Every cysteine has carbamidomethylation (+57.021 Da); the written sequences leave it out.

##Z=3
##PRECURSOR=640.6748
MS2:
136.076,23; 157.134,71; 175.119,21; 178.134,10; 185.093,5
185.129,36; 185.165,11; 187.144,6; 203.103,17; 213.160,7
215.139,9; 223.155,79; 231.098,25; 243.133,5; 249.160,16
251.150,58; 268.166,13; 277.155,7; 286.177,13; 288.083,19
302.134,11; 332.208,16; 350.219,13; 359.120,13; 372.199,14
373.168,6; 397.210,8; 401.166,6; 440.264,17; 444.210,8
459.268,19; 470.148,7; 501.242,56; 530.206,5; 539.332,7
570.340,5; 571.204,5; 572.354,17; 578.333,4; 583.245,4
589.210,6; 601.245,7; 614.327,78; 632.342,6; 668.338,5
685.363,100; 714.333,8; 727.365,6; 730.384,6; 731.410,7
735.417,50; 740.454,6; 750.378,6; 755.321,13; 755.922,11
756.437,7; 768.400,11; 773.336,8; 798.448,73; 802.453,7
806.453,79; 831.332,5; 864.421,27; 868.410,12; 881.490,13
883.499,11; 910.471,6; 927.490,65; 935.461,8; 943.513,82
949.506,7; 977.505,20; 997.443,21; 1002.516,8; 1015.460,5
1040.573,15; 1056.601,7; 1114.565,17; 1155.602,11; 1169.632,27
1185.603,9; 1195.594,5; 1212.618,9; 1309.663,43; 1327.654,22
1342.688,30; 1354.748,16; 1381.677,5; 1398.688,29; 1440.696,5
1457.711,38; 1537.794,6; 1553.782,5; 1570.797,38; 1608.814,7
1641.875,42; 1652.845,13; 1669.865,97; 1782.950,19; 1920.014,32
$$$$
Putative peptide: HIVIN(+0.98)GDNLHAYLGVQR
Conf.: 98%
Modified residues: deamidation on N5
Calculated monoisotopic mass: 1919.0013 Da
Bond coverage: 13 of 16
Stretches of unproven order: G6-D7, G14-Q16
Explained peaks:
136.076: Imm-Y
175.119: y1
223.155: a2
251.150: b2
288.083: internal N(+0.98)GD
332.208: b3-H2O
350.219: b3
401.166: internal IN(+0.98)GD
459.268: y4
572.354: y5
578.333: b5
735.417: y6
750.378: b7
806.453: y7
864.421: b8
943.513: y8
949.506: a9
977.505: b9
1056.601: y9
1114.565: b10
1185.603: b11
1342.688: y12
1440.696: y13-NH3
1457.711: y13
1553.782: y14-NH3
1570.797: y14
1652.845: y15-NH3
1669.865: y15
1782.950: y16
1920.014: parent

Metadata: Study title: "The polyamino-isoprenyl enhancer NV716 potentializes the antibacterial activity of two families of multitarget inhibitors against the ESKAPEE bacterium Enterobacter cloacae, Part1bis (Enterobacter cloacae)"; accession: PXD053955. Species sampled: Enterobacter cloacae. Sample details: strain: ATCC 23355; material: cell lysate; extract: streptavidin enrichment of click-labelled proteins. The proteins were cleaved with trypsin. Run on Q Exactive Plus. The software merged each recognised isotope cluster into one peak at charge 1.